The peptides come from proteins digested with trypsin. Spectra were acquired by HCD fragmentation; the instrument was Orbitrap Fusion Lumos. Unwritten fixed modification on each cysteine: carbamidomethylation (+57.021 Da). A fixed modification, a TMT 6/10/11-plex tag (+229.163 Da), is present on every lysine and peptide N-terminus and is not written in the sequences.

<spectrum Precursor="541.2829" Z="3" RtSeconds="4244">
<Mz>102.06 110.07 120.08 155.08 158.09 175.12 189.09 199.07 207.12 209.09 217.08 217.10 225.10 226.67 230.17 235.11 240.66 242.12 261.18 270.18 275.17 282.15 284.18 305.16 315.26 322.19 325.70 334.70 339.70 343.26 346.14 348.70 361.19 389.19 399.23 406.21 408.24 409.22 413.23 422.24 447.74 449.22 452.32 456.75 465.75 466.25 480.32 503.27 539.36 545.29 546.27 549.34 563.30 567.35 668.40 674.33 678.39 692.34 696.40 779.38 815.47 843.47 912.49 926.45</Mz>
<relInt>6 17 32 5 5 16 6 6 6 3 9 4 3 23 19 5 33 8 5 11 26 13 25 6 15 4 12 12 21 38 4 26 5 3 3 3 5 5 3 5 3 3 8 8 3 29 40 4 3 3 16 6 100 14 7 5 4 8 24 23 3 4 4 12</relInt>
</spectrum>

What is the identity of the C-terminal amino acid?
It is arginine (R).

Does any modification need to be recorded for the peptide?
Negative.

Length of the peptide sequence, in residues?
The peptide is 12 residues long.

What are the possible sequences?
IHSEFSEPGSFR 99%

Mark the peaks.
ion	m/z
imm(E)	102.06
imm(H)	110.07
imm(F)	120.08
int(PG)	155.08
y1-NH3	158.09
y1	175.12
int(SE-CO)	189.09
int(SE-H2O)	199.07
int(FS-CO)	207.12
int(SE)	217.08
int(FS-H2O)	217.10
int(HS)	225.10
cleaved tag	230.17
int(FS)	235.11
b2++	240.66
int(PGS)	242.12
b3-H2O++	275.17
y5++	282.15
b3++	284.18
y2-NH3	305.16
a1	315.26
y2	322.19
b4-H2O++	339.70
b1	343.26
b4++	348.70
int(PGSF)	389.19
y3	409.22
b5-H2O++	413.23
b5++	422.24
y4-NH3	449.22
a2	452.32
b6-H2O++	456.75
b6++	465.75
y4	466.25
b2	480.32
a3	539.36
y5-H2O	545.29
y5-NH3	546.27
b3-H2O	549.34
y5	563.30
b3	567.35
a4	668.40
y6-H2O	674.33
b4-H2O	678.39
y6	692.34
b4	696.40
y7	779.38
a5	815.47
b5	843.47
b6-H2O	912.49
y8	926.45